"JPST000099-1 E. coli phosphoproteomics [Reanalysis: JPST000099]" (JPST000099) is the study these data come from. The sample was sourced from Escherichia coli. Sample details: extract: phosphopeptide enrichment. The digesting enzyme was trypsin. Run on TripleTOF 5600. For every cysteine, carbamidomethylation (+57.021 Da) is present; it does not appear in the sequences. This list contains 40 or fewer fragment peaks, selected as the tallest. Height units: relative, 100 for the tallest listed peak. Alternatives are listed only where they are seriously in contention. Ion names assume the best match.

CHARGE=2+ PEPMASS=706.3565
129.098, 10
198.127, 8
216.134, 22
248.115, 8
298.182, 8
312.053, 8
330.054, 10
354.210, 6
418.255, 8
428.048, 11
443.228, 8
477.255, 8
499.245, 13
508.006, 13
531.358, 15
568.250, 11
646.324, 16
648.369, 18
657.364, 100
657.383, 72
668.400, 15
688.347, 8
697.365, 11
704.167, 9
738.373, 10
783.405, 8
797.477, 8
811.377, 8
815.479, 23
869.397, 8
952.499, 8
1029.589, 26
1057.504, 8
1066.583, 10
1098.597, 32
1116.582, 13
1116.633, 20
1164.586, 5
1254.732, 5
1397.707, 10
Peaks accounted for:
  198.127 b2-H2O
  216.134 b2
  477.255 b9-H3PO4++
  499.245 b5-H3PO4
  531.358 y5
  646.324 b6-H3PO4
  657.364 precursor-H3PO4++
  668.400 y6
  797.477 y7-H2O
  815.479 y7
  1029.589 y9
  1066.583 b10-H3PO4
  1098.597 y10-H3PO4
Leading candidate: SKS(+79.97)DVFHLGLTK (95%)
Theoretical neutral mass: 1410.6908 Da | Cleavages seen: 5 of 11 | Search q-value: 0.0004 | Neutral mass: 1410.698 Da | Residues the ladder does not order: S1-K2, D4-V5, L8-K12